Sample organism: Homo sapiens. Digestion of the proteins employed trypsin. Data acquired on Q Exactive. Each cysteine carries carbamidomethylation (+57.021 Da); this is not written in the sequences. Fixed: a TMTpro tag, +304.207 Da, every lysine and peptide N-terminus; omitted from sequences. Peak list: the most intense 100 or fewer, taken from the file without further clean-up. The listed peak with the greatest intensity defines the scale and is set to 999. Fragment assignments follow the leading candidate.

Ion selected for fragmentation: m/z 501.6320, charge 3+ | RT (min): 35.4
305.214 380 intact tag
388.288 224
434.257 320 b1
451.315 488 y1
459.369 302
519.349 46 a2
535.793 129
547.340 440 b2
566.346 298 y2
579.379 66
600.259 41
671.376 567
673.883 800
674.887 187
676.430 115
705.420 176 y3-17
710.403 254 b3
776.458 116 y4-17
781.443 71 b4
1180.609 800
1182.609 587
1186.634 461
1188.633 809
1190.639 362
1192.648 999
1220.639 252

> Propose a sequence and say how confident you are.
ELYARDK 0.99

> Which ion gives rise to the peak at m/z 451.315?
m/z 451.315 is labelled y1, which refers to the last residue (K), charge 1+.

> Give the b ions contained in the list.
b1, b2, b3 and b4.

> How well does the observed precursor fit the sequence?
We calculate m/z 501.6323, so the error is -0.5 ppm.